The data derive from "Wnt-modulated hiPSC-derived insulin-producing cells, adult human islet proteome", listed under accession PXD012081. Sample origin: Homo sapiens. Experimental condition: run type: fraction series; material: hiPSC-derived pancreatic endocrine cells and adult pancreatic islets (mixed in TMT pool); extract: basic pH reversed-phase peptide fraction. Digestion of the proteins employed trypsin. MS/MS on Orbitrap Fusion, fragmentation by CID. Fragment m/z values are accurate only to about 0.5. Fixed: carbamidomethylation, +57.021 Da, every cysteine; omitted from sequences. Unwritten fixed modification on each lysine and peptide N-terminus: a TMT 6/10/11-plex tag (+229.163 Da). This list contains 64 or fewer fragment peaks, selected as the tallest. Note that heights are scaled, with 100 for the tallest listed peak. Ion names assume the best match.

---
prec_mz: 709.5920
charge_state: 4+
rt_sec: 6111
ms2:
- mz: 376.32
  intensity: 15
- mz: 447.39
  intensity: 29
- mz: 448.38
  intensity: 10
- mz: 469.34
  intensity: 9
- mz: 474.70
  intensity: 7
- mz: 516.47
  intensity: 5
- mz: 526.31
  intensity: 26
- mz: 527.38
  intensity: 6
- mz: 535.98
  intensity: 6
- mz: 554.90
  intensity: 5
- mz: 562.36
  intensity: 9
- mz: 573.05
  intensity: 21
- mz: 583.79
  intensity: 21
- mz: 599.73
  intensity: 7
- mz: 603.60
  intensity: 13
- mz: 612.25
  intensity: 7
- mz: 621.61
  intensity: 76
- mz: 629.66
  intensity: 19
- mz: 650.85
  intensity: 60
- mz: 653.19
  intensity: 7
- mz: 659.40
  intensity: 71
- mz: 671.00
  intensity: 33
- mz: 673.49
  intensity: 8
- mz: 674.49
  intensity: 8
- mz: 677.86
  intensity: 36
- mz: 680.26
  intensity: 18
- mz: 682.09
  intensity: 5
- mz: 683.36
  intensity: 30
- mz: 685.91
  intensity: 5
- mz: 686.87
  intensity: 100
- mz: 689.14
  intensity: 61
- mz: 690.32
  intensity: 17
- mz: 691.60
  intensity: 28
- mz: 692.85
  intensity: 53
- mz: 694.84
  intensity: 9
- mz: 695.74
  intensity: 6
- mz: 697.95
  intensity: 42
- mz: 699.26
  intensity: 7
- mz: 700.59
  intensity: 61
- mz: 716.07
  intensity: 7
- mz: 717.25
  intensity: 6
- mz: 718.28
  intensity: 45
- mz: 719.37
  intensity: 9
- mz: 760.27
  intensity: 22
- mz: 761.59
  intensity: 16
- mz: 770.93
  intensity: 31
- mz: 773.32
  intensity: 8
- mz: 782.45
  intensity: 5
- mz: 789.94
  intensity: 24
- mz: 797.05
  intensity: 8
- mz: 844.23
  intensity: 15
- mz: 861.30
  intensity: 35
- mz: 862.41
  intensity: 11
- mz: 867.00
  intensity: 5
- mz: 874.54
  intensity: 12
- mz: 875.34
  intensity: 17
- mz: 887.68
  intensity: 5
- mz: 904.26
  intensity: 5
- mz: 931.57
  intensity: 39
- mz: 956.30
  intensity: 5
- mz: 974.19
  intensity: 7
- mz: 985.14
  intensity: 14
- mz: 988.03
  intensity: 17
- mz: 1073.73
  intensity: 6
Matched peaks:
y4 526.31
y5 689.14
y6 760.27
y7 861.30
y11 2+ 673.49
b4 718.28
b7 2+ 554.90
b13 2+ 875.34
b13 3+ 583.79
b14 2+ 931.57
b14 3+ 621.61
b15 2+ 988.03
b16 3+ 692.85
b18 3+ 770.93
b19 3+ 789.94
b20 3+ or y7-NH3 844.23
y4 isotope 527.38
y5 isotope 690.32
b4 isotope 719.37
y7 isotope 862.41
Candidate sequences: {"EDEDPHRPPTSEELLTAYGYMR": "99%"}
Elemental formula: C120[13C]4H188N31[15N]O42S; Backbone bonds with an ion: 10 of 21; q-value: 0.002; Protein match: Large subunit GTPase 1 homolog (LSG1, Q9H089); Location: 496-517; Neutral mass: 2834.339 Da